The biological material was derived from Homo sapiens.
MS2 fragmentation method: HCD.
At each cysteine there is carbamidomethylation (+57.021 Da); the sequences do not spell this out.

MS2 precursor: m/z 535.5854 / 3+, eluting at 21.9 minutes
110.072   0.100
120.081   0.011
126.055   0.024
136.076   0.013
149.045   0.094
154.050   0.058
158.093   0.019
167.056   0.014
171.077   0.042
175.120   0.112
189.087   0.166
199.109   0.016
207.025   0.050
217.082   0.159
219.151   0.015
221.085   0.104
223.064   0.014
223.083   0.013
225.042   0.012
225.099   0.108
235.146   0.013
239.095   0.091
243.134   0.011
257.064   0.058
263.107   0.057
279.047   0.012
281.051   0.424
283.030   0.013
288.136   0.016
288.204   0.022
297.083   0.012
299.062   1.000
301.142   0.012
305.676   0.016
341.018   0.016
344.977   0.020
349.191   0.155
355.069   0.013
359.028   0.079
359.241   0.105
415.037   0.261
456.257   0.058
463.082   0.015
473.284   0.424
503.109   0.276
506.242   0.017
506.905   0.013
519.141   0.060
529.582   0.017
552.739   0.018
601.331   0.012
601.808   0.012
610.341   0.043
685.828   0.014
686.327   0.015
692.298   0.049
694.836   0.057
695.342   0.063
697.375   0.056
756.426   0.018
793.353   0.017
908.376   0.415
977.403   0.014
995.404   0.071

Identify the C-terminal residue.
It is arginine (R).

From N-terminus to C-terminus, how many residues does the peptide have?
Number of residues: 14.

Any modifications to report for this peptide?
No reportable modification.

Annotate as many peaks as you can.
y1 = 175.120 | y2 = 288.204 | y3 = 359.241 | y4 = 473.284 | y5 = 610.341 | y5^2+ = 305.676 | y6 = 697.375 | y6^2+ = 349.191 | y10^2+ = 601.808 | y12^2+ = 694.836 | b2 = 217.082 | b7 = 793.353 | b8 = 908.376 | b9 = 995.404 | y1-17 = 158.093 | y4-17 = 456.257 | y12-18^2+ = 685.828 | y12-17^2+ = 686.327 | b9-18 = 977.403 | a2 = 189.087 | precursor-18^3+ = 529.582 | imm. H = 110.072 | imm. F = 120.081 | y12^2+ isotope = 695.342

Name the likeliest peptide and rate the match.
SEADRFSDSHNALR
Reliability: almost certain

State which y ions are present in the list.
y1, y2, y3, y4, y5, y6, y10 and y12.

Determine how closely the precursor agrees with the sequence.
The m/z should be 535.5852 in theory, so the error is +0.3 ppm.

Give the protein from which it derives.
Nuclear pore membrane glycoprotein 210 (NUP210, Q8TEM1), residues 165 to 178.

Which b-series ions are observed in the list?
b2, b7, b8 and b9.